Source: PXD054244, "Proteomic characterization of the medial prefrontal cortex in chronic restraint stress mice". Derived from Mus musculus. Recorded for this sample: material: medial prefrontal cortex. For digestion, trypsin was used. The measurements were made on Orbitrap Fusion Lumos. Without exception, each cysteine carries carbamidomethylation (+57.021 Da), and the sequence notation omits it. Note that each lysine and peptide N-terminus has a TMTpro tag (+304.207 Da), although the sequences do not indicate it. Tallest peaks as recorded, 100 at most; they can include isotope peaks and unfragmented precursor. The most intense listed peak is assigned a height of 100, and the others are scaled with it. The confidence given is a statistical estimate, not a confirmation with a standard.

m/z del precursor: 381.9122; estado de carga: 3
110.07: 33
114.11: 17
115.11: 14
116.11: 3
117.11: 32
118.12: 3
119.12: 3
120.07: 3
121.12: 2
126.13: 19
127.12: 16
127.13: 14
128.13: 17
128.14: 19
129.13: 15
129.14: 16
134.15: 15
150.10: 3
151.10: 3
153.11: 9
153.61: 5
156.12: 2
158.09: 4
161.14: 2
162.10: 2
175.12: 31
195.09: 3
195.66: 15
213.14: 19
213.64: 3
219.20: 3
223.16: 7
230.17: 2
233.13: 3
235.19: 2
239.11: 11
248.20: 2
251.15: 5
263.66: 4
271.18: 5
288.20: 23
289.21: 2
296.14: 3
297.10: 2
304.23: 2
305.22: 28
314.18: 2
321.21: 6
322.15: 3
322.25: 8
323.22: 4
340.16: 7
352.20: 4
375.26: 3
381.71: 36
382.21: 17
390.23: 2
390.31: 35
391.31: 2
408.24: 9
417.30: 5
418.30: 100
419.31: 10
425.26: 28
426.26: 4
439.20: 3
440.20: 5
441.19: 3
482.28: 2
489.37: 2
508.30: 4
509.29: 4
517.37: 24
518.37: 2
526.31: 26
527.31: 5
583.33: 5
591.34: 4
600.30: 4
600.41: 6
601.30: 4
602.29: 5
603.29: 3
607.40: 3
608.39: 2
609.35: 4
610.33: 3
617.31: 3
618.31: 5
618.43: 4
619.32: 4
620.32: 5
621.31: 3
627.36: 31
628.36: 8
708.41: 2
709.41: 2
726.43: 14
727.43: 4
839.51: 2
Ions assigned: 175.12 -> y1, 288.20 -> y2, 425.26 -> y3, 213.14 -> y3^2, 526.31 -> y4, 263.66 -> y4^2, 627.36 -> y5, 314.18 -> y5^2, 726.43 -> y6, 418.30 -> b1, 517.37 -> b2, 158.09 -> y1-17, 271.18 -> y2-17, 408.24 -> y3-17, 508.30 -> y4-18, 509.29 -> y4-17, 609.35 -> y5-18, 610.33 -> y5-17, 708.41 -> y6-18, 709.41 -> y6-17, 600.41 -> b3-18, 390.31 -> a1, 489.37 -> a2, 223.16 -> internal HI-28, 239.11 -> internal TH, 251.15 -> internal HI, 322.15 -> internal TTH-18, 340.16 -> internal TTH, 352.20 -> internal THI, 110.07 -> immonium H, 305.22 -> whole tag, 126.13 -> tag reporter, 127.12 -> tag reporter, 127.13 -> tag reporter, 128.13 -> tag reporter, 128.14 -> tag reporter, 129.13 -> tag reporter, 129.14 -> tag reporter, 134.15 -> tag reporter, 213.64 -> y3^2 isotope, 289.21 -> y2 isotope, 391.31 -> a1 isotope, 419.31 -> b1 isotope, 426.26 -> y3 isotope, 518.37 -> b2 isotope, 527.31 -> y4 isotope, 628.36 -> y5 isotope, 727.43 -> y6 isotope
Putative peptide: IVTTHIR
Match probability: 0.99
Modifications: only the fixed ones | Elemental formula: C45[13C]7H91N13[15N]2O13 | Precursor mass error: +4.5 ppm | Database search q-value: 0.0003 | Protein match: Dynamin-1 (Dnm1, P39053) | Protein positions: 459-465 | Protein's organism: Mus musculus | Precursor neutral mass: 1142.715 Da